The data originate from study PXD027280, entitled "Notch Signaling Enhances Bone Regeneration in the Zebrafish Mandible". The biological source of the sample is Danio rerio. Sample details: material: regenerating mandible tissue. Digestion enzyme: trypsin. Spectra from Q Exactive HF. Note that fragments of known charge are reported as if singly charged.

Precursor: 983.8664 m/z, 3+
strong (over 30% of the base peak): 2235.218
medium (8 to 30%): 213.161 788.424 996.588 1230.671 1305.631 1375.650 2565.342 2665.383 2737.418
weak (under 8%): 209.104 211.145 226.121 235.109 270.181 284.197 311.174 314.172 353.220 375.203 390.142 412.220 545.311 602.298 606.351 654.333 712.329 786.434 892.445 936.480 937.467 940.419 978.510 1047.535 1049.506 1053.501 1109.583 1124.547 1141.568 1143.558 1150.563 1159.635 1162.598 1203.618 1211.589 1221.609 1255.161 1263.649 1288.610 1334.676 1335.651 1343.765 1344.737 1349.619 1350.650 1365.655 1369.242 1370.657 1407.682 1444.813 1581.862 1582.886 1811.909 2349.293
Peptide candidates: {"IVATGC[Carbamidomethyl]IPLTLGGDHTIAYPILQAVAER": "99%"}
Formula: C132H217N35O39S | Precursor error: -0.7 ppm | Matched intensity: 55% | Backbone bonds with an ion: 14 of 27 | Source protein: Agmatinase, mitochondrial (agmat, Q08C97) | Position in protein: 162-189 | Order not shown by the fragments: I1-V2, G5-C6, P8-D14, P20-I21, L22-Q23, A24-V25, A26-R28
Peak annotations:
375.203: y3
545.311: y5
786.434: y7
996.588: y9
1159.635: y10
1230.671: y11
1343.765: y12
1444.813: y13
1581.862: y14
2235.218: y21
2565.342: y24
2737.418: y26
1369.242: y26 2+
213.161: b2
284.197: b3
602.298: b6
1109.583: y21-NH3 2+
211.145: internal IP
235.109: internal AY
390.142: internal ATGC[Carbamidomethyl]